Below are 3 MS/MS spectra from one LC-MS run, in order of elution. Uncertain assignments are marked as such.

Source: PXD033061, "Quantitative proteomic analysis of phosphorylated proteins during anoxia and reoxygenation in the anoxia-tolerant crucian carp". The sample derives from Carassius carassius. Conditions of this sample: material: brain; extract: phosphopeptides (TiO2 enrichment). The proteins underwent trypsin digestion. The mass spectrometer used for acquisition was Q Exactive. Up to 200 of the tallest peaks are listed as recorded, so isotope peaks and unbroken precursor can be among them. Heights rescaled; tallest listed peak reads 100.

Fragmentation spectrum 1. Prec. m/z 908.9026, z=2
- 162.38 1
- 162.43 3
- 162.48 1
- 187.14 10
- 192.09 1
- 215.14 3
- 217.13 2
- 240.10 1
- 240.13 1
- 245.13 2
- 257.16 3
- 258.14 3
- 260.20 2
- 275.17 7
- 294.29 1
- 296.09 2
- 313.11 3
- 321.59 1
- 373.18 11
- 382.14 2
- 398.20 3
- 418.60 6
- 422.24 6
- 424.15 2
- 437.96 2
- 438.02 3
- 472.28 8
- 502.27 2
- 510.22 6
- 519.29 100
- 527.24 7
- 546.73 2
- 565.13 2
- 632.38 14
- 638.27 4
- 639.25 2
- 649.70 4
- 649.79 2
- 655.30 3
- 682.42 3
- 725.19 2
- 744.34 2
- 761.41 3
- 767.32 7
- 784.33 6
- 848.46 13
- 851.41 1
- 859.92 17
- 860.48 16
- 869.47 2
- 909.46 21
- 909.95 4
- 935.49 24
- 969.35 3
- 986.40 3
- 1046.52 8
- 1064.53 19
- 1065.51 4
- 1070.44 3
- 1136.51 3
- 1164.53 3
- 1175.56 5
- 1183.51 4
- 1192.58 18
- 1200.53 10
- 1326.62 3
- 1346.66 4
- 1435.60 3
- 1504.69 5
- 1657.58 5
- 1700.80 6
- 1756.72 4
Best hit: TIS(ph)NEQESSELPFQK, probability 0.98
Neutral mass: 1815.791 Da
Ions assigned: a2 at 187.14, b2 at 215.14, internal PF-28 at 217.13, internal PF at 245.13, y2-18 at 257.16, y2-17 at 258.14, y2 at 275.17, internal PFQ at 373.18, b3 at 382.14, b4-98 at 398.20, y3 at 422.24, y4-17 at 502.27, y4 at 519.29, b5-98 at 527.24, y5 at 632.38, b6-98 at 655.30, y6 at 761.41, y7 at 848.46, prec-98^2 at 859.92, y8 at 935.49, b8 at 969.35, y9-18 at 1046.52, y9 at 1064.53, y10-17 at 1175.56, y10 at 1192.58, b11-98 at 1200.53, y13-98 at 1504.69

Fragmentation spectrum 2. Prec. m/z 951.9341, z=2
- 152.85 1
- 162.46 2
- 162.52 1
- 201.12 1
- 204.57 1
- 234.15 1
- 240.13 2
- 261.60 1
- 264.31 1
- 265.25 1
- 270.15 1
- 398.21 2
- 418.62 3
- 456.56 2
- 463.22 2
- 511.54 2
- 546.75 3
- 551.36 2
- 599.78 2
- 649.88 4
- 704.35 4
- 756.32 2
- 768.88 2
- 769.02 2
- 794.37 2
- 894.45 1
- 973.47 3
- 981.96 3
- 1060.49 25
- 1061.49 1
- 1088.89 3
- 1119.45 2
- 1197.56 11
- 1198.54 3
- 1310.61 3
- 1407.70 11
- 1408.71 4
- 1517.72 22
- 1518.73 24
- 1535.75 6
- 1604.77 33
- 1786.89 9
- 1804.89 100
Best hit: SLS(ph)QPLHSEYTELYR, probability 0.98
Neutral mass: 1901.854 Da
Ions assigned: b2 at 201.12, b3-98 at 270.15, b4-98 at 398.21, y11^2 at 704.35, y7 at 973.47, y8 at 1060.49, y8 isotope at 1061.49, y9 at 1197.56, y11 at 1407.70, y12-18 at 1517.72, y12-17 at 1518.73, y12 at 1535.75, y13-98 at 1604.77

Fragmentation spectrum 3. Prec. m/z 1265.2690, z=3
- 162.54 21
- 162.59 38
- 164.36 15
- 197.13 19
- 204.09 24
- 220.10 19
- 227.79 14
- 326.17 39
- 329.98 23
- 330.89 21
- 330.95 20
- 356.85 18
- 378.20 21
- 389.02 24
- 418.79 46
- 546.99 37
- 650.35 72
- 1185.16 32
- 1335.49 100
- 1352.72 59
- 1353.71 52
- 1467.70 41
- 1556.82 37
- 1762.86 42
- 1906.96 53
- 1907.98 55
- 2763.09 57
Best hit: RQSFS(ph)FEDEEPLDLLPVLMDPSALLEDTHIEK, probability 0.30; else RQS(ph)FSFEDEEPLDLLPVLMDPSALLEDTHIEK, probability 0.30; else none of these, probability 0.40
Neutral mass: 3792.785 Da
Ions assigned for the leading candidate: internal PLD at 326.17, b10 at 1335.49, y12 at 1352.72, y12 isotope at 1353.71, y13 at 1467.70, y17 at 1907.98